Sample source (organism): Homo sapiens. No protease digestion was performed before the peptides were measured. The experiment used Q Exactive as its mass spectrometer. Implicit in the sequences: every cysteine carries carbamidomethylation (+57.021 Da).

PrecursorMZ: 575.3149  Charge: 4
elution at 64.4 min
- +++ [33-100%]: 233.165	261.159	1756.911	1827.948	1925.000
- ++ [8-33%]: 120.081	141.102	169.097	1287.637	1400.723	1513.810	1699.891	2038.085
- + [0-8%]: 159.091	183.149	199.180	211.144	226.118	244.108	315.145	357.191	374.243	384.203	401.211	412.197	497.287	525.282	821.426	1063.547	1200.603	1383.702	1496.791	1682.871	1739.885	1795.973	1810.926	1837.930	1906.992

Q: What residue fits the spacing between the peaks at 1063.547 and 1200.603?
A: Subtraction gives 137.056, which matches the residue mass of histidine (H) (137.059).

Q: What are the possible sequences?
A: FLLPAGWILSHLETYRRPE
Probability correct: 99%
Could also be: nothing close

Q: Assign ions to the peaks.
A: 120.081: immonium F; 141.102: int. PA-CO; 159.091: immonium W; 169.097: int. PA; 183.149: int. LP-CO; 211.144: int. LP; 226.118: int. PAG; 233.165: a2; 244.108: int. GW; 261.159: b2; 315.145: int. AGW; 357.191: int. GWI; 374.243: b3; 401.211: y3; 412.197: int. PAGW; 525.282: int. PAGWI; 821.426: y6; 1063.547: y8; 1200.603: y9; 1287.637: y10; 1383.702: y11-NH3; 1400.723: y11; 1496.791: y12-NH3; 1513.810: y12; 1682.871: y13-NH3; 1699.891: y13; 1739.885: y14-NH3; 1756.911: y14; 1810.926: y15-NH3; 1827.948: y15; 1906.992: y16-H2O; 1925.000: y16; 2038.085: y17